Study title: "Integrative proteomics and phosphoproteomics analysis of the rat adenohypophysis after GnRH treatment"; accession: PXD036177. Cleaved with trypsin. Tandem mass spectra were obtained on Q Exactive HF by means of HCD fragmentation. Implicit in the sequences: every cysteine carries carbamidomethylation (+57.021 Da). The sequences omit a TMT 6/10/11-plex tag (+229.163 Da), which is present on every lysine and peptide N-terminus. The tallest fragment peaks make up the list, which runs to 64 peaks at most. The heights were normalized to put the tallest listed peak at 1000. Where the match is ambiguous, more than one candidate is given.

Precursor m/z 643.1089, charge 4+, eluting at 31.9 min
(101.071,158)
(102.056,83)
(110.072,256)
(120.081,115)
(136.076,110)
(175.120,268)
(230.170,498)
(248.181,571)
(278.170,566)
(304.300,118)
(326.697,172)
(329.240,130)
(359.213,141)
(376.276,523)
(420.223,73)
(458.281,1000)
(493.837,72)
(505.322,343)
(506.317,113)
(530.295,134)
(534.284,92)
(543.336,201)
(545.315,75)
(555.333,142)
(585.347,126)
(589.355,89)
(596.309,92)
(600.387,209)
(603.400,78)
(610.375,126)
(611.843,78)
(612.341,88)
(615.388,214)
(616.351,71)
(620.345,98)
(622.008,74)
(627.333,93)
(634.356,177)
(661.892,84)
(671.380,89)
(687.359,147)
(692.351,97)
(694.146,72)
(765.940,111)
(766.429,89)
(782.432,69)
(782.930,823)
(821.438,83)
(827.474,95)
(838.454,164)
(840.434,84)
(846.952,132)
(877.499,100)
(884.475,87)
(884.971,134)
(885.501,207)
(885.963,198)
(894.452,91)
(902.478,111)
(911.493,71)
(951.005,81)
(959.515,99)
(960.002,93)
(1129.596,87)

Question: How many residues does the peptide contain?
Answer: 19 residues long.

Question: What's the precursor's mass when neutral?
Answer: 2568.406 Da, obtained as 4 × (m/z − 1.00728).

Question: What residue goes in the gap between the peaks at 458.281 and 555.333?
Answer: Subtraction gives 97.052, which matches the residue mass of proline (P) (97.053).

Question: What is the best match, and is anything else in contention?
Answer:
- EVPPPQQPLRPPSPAEDEK	0.99

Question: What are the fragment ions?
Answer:
* 376.276 = y1
* 505.322 = y2
* 620.345 = y3
* 782.930 = y12^2+
* 846.952 = y13^2+
* 959.515 = y15^2+
* 359.213 = b1
* 458.281 = b2
* 555.333 = b3
* 877.499 = b6
* 902.478 = y14-NH3^2+
* 951.005 = y15-NH3^2+
* 420.223 = internal-PPPQ
* 101.071 = imm(Q)
* 102.056 = imm(E)
* 230.170 = whole tag

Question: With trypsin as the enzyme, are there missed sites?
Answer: No site was missed.

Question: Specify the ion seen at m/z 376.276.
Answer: At m/z 376.276 the ion is y1, which denotes the last residue (K), charge 1+.

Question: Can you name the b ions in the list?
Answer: b1, b2, b3 and b6.

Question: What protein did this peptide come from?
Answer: Glucosidase 2 subunit beta (Prkcsh, F7EM53), residues 334 to 352.